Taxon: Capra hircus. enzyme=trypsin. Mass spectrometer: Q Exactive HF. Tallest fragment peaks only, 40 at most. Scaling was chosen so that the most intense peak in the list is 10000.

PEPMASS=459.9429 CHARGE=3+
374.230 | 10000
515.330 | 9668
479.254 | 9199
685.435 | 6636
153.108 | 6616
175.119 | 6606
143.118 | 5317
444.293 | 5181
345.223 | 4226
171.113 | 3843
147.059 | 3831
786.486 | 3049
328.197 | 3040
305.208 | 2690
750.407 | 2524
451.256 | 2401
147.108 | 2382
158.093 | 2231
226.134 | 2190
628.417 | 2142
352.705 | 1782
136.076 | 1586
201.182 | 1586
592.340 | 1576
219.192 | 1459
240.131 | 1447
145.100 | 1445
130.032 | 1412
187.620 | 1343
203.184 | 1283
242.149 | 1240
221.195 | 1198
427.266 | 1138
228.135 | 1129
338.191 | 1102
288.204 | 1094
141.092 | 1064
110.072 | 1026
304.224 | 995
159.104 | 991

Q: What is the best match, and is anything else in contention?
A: (+304.21)-C(+71.04)LTGLAVGLR, 90%

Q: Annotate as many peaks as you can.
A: 515.33 is y5, 479.25 is b1, 685.44 is y7, 175.12 is y1, 143.12 is internal GL-CO, 444.29 is y4, 345.22 is y3, 171.11 is internal GL, 786.49 is y8, 328.20 is y3-NH3, 750.41 is b4, 451.26 is a1, 158.09 is y1-NH3, 628.42 is y6, 592.34 is b2, 242.15 is internal GLA, 427.27 is y4-NH3, 228.14 is internal AVG, 288.20 is y2

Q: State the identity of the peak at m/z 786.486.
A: That peak, m/z 786.486, is y8: the last 8 residues (TGLAVGLR), charge 1+.

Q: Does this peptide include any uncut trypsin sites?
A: Zero.